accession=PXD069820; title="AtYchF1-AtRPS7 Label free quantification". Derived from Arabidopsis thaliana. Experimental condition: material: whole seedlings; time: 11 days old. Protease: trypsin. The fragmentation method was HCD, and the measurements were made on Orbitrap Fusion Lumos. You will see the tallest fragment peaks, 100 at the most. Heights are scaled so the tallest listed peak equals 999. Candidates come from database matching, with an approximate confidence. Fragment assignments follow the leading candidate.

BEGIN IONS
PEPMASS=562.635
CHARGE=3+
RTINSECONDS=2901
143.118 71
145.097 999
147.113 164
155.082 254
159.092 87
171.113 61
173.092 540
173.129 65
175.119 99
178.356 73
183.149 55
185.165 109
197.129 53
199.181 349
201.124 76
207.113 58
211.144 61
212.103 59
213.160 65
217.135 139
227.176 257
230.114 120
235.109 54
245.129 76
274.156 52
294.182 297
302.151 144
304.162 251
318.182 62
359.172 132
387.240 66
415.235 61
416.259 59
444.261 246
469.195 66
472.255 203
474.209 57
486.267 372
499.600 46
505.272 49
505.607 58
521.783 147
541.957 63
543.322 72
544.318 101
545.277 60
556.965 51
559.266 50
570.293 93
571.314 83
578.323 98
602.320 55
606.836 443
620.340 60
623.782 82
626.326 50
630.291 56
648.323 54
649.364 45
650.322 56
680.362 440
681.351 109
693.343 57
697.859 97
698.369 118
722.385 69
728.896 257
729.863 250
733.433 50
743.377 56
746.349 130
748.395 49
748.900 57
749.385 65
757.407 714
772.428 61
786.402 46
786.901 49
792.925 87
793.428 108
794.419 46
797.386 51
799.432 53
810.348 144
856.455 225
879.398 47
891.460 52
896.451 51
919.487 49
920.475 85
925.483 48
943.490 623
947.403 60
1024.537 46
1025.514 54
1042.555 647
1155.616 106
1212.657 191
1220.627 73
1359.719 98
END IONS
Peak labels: 145.097 (a2), 757.407 (y14 2+), 1042.555 (y9), 943.490 (y8), 173.092 (b2), 606.836 (y11 2+), 486.267 (y13 3+), 294.182 (y2), 728.896 (y13 2+), 155.082 (b2-H2O), 856.455 (y7), 1212.657 (y11), 147.113 (y1), 521.783 (y9 2+), 302.151 (int. GPF), 217.135 (int. PF-CO), 359.172 (int. GPFG), 230.114 (b3), 185.165 (int. IV-CO), 793.428 (y15 2+ M+1), 578.323 (y10 2+), 570.293 (y4), 792.925 (y15 2+), 245.129 (int. PF), 143.118 (int. GI-CO), 213.160 (int. IV), 318.182 (int. FGI), 415.235 (int. PFGI), 171.113 (int. GI), 212.103 (b3-H2O), 505.607 (y14 3+ M+1), 748.900 (y14-NH3 2+), 799.432 (y6), 556.965 (p-NH3 3+), 626.326 (b7-H2O), 748.395 (y14-H2O 2+), 505.272 (y14 3+), 925.483 (y8-H2O)
Potential peptides: {"TAGPFGIVSGTKFEFK": 0.99}
Calculated mass: 1684.8825 Da; Explained intensity: 58%; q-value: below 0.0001; Precursor neutral mass: 1684.883 Da